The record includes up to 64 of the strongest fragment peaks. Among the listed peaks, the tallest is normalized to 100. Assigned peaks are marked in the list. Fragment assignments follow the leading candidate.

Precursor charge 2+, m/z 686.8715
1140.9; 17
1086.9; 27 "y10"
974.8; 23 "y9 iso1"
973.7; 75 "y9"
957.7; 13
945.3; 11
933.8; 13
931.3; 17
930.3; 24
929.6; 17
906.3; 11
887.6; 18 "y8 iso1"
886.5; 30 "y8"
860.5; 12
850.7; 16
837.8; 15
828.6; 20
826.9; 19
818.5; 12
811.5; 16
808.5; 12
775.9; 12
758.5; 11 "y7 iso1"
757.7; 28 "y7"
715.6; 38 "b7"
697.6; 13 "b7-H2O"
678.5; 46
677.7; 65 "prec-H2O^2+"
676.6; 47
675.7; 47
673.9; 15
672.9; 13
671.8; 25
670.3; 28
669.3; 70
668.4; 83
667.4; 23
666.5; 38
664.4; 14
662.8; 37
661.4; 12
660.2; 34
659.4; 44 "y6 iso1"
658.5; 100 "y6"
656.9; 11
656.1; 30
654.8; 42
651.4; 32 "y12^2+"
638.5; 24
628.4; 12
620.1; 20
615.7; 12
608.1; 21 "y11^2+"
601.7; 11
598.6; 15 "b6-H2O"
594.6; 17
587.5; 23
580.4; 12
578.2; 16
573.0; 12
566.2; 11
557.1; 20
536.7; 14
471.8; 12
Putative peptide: ASQISEVPEVVSK - 99%
Formula: C59H101N15O22
Precursor mass error: +2.8 ppm
Explained intensity: 33%
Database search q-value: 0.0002
Observed mass: 1371.728 Da
Residues the ladder does not order: P8-K13

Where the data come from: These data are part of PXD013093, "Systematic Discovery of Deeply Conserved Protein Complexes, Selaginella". Organism(s): Selaginella moellendorffii. Conditions of this sample: run type: fraction series; material: green tissue; extract: native protein extract, size exclusion chromatography; fraction: SEC fraction 03. For digestion, trypsin was used. The instrument in this experiment was Orbitrap Fusion Lumos. Low-resolution MS/MS; allow 0.5 m/z on fragment masses.